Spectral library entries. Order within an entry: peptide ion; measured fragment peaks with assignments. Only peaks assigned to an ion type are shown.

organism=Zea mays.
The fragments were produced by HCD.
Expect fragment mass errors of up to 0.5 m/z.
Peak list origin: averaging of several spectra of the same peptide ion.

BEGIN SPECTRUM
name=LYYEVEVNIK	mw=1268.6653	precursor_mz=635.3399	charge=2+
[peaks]
249.2: 100% a2, 277.2: 36% b2, 374.3: 28% y3
412.3: 4% a3, 456.3: 14% y4-NH3, 602.4: 29% y5
603.4: 11% y5+i, 701.5: 49% y6, 702.5: 11% y6+i
830.6: 44% y7, 831.6: 13% y7+i, 993.6: 84% y8
994.6: 25% y8+i, 1156.6: 10% y9
END SPECTRUM
Est. probability: 99%